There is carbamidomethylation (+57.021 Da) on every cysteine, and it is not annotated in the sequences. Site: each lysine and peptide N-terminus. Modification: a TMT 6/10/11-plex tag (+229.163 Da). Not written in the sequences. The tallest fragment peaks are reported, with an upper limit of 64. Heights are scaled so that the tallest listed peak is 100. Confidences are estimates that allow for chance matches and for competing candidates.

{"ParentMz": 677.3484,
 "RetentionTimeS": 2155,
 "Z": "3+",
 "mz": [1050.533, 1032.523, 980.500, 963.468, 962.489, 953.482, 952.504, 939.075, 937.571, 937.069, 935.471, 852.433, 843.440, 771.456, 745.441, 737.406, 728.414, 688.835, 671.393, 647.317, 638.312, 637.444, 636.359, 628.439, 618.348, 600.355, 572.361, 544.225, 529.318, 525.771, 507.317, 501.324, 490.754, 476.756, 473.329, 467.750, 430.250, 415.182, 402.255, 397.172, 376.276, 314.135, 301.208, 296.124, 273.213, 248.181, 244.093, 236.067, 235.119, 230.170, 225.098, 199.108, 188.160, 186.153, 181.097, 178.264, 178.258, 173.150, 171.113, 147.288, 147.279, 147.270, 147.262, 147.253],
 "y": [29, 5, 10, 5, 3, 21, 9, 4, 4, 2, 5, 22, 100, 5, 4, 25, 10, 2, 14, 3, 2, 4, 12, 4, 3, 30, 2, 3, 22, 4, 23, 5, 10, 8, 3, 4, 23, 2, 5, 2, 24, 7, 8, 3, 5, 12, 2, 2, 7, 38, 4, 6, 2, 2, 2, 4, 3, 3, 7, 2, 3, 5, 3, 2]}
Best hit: AEVAAGDHPTDTEMK, probability 0.99
Formula: C80[13C]8H142N20[15N]2O30S; Calculated monoisotopic mass: 2029.0192 Da; Cleavages seen: 14 of 14; Stretches of unproven order: none
Labelled peaks:
m/z 843.440: b7+
m/z 230.170: intact tag
m/z 600.355: b4+
m/z 1050.533: y7+
m/z 737.406: y4+
m/z 376.276: y1+
m/z 430.250: b2+
m/z 507.317: y2+
m/z 529.318: b3+
m/z 852.433: y5+
m/z 953.482: y6+
m/z 671.393: b5+
m/z 636.359: y3+
m/z 490.754: b8++
m/z 728.414: b6+
m/z 980.500: b8+
m/z 952.504: a8+
m/z 301.208: b1+
m/z 171.113: int(VA)
m/z 235.119: int(HP)
m/z 314.135: int(PTD)
m/z 199.108: int(PT)
m/z 935.471: y6-H2O+
m/z 501.324: a3+
m/z 1032.523: y7-H2O+
m/z 273.213: a1+
m/z 402.255: a2+
m/z 525.771: y7++
m/z 296.124: int(PTD-H2O)
m/z 962.489: b8-H2O+
m/z 647.317: b11++
m/z 544.225: int(PTDTE)
m/z 618.348: y3-H2O+
m/z 415.182: int(PTDT)
m/z 688.835: b12-H2O++
m/z 572.361: a4+
m/z 244.093: int(AGD)
m/z 638.312: b11-H2O++
m/z 181.097: int(PT-H2O)

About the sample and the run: Sample origin: Cricetulus griseus. The sample: tmt channels: CHO-K1-IgG cells, CHL-YN-IgG cells, lung tissue (triplicates); fraction: 12. Digest: trypsin. Fragmentation: HCD; instrument: Orbitrap Fusion Lumos.